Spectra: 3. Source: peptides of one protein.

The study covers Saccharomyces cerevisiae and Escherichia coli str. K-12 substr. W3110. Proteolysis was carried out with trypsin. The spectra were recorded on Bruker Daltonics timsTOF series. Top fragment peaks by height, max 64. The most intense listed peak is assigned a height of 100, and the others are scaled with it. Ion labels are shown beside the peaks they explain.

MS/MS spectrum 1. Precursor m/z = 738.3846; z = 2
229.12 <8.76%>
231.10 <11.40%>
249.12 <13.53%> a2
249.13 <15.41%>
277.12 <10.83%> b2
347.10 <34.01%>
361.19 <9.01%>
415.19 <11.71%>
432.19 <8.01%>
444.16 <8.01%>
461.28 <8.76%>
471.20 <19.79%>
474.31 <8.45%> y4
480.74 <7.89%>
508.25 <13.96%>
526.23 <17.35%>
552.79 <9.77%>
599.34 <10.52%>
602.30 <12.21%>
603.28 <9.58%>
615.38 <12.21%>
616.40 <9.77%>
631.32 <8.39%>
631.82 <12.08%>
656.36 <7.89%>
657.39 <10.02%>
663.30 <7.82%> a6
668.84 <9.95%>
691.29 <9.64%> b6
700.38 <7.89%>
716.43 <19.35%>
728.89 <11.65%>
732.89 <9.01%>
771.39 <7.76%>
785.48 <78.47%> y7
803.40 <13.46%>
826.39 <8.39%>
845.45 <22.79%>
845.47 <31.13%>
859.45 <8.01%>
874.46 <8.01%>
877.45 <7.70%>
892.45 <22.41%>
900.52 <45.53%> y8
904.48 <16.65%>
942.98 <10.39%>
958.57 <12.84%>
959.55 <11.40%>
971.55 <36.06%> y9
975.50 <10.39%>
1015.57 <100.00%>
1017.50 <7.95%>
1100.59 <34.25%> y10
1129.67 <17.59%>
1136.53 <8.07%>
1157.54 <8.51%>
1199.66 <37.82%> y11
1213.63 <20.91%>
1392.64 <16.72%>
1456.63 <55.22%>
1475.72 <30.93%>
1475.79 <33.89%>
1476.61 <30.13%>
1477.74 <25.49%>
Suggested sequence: FEVEADPTLSIVR (99%)

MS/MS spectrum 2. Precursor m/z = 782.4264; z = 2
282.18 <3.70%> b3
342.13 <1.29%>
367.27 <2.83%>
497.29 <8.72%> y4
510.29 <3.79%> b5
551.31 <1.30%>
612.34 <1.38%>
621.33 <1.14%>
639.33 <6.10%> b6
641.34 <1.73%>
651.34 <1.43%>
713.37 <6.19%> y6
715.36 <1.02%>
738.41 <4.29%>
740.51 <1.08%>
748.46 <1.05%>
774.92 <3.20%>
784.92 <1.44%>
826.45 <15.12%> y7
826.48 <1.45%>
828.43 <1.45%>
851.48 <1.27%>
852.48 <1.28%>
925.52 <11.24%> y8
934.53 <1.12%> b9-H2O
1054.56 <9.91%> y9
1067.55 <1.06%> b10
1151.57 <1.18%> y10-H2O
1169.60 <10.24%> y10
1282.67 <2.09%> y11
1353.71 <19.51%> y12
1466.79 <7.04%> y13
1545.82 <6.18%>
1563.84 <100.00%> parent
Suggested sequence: PIALDEVITDGHKR (99%)

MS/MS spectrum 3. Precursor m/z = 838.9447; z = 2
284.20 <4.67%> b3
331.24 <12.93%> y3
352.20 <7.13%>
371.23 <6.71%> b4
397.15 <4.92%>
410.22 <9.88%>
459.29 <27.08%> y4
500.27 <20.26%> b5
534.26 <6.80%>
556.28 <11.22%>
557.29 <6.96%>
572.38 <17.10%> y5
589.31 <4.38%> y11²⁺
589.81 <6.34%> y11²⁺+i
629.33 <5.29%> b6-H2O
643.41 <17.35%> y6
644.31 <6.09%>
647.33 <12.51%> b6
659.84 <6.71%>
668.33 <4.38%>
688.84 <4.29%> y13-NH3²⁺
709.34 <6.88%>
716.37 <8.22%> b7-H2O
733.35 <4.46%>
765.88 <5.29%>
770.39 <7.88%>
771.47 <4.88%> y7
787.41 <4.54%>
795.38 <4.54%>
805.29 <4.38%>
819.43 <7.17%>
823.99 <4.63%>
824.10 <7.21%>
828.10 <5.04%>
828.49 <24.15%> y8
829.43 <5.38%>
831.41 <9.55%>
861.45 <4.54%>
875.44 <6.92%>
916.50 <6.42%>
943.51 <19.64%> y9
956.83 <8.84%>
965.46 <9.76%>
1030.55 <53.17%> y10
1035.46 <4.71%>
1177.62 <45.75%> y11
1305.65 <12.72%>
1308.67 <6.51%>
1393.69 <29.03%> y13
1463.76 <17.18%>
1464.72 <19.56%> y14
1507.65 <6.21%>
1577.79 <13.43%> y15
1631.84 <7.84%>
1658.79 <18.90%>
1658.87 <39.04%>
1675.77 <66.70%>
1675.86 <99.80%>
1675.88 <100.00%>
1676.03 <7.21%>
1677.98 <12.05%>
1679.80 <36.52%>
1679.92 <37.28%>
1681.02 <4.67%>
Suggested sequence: VLASEFSDGQALQALK (99%)

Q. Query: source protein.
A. Bifunctional aldehyde-alcohol dehydrogenase AdhE (adhE, P0A9Q8, Escherichia coli).

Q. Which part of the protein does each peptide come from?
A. PIALDEVITDGHKR (468-481), FEVEADPTLSIVR (514-526), VLASEFSDGQALQALK (665-680).

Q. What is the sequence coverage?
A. Of 891 residues, they cover 43 (5%).